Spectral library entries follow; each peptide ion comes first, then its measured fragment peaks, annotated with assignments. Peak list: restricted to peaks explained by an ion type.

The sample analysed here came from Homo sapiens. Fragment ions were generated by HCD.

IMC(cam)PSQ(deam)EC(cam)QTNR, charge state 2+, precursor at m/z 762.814
- 217.14 | 193 <a2+>
- 245.13 | 114 <b2+>
- 258.09 | 19 <int C(cam)P>
- 289.16 | 16 <y2+>
- 292.08 | 32 <int MC(cam)>
- 377.17 | 18 <a3+>
- 390.21 | 60 <y3+>
- 405.16 | 150 <b3+>
- 560.74 | 229 <y9++>
- 631.74 | 109 <y10-H2O++>
- 640.75 | 365 <y10++>
- 678.29 | 121 <y5+>
- 807.34 | 112 <y6+>
- 936.38 | 37 <y7+>
- 1023.41 | 141 <y8+>
- 1102.46 | 32 <y9-H2O+>
- 1120.47 | 1000 <y9+>
- 1280.50 | 254 <y10+>
Confidence: very strong, 99%

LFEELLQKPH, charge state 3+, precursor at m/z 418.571
- 110.07 | 164 <immonium H>
- 120.08 | 1000 <immonium F>
- 156.08 | 314 <y1+>
- 231.10 | 105 <int EE-CO>
- 233.17 | 426 <a2+>
- 235.12 | 231 <y2-H2O+>
- 241.08 | 76 <int EE-H2O>
- 242.15 | 136 <int LQ>
- 249.12 | 352 <int FE-CO>
- 253.13 | 568 <y2+>
- 257.16 | 80 <int QK>
- 259.09 | 283 <int EE>
- 261.16 | 104 <b2+>
- 277.12 | 280 <int FE>
- 303.18 | 110 <y5-NH3++>
- 354.17 | 122 <int EEL-H2O>
- 368.23 | 97 <y6++>
- 372.18 | 89 <int EEL>
- 381.23 | 234 <y3+>
- 406.16 | 207 <int FEE>
- 423.75 | 83 <y7-H2O++>
- 488.27 | 175 <y8-H2O++>
- 492.26 | 198 <y4-NH3+>
- 497.27 | 109 <y8++>
- 509.29 | 299 <y4+>
- 519.24 | 78 <b4+>
- 570.81 | 124 <y9++>
- 622.37 | 355 <y5+>
- 735.46 | 146 <y6+>
- 864.49 | 135 <y7+>
Confidence: very strong, 99%

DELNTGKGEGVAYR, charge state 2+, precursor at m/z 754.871
- 175.12 | 298 <y1+>
- 186.12 | 179 <int GK>
- 216.10 | 88 <int NT>
- 217.08 | 248 <a2+>
- 228.13 | 122 <int LN>
- 245.08 | 787 <b2+>
- 358.16 | 184 <b3+>
- 409.22 | 159 <y3+>
- 519.27 | 166 <y10++>
- 565.31 | 232 <y5+>
- 573.25 | 113 <b5+>
- 576.29 | 314 <y11++>
- 623.82 | 80 <y12-H2O++>
- 632.84 | 490 <y12++>
- 694.35 | 110 <y6+>
- 697.36 | 189 <y13++>
- 745.86 | 301 <p-H2O++>
- 746.36 | 354 <p-NH3++>
- 751.37 | 1000 <y7+>
- 879.47 | 221 <y8+>
- 936.49 | 791 <y9+>
- 1037.53 | 475 <y10+>
- 1134.56 | 141 <y11-NH3+>
- 1151.58 | 393 <y11+>
Confidence: very strong, 99%

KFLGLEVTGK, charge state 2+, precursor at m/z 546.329
- 120.08 | 108 <immonium F>
- 129.10 | 1000 <y1-H2O+>
- 130.09 | 69 <y1-NH3+>
- 147.11 | 109 <y1+>
- 201.12 | 63 <int VT>
- 204.14 | 113 <y2+>
- 259.15 | 65 <b2-NH3+>
- 276.17 | 174 <b2+>
- 305.18 | 113 <y3+>
- 389.26 | 85 <b3+>
- 404.25 | 78 <y4+>
- 537.82 | 406 <p-NH3++>
- 646.38 | 67 <y6+>
- 703.40 | 364 <y7+>
- 816.48 | 724 <y8+>
- 963.56 | 639 <y9+>
Confidence: very strong, 99%

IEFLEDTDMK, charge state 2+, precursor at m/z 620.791
- 120.08 | 492 <immonium F>
- 129.10 | 159 <y1-H2O+>
- 130.09 | 66 <y1-NH3+>
- 147.11 | 153 <y1+>
- 215.14 | 1000 <a2+>
- 233.16 | 227 <int FL-CO>
- 243.13 | 774 <b2+>
- 260.14 | 40 <y2-H2O+>
- 261.16 | 150 <int FL>
- 278.15 | 308 <y2+>
- 332.11 | 59 <int DTD>
- 390.20 | 132 <b3+>
- 393.18 | 79 <y3+>
- 461.15 | 49 <int EDTD>
- 494.23 | 218 <y4+>
- 609.26 | 180 <y5+>
- 720.29 | 101 <y6-H2O+>
- 738.30 | 316 <y6+>
- 851.38 | 186 <y7+>
- 998.45 | 410 <y8+>
- 1109.48 | 33 <y9-H2O+>
- 1127.49 | 70 <y9+>
Confidence: very strong, 99%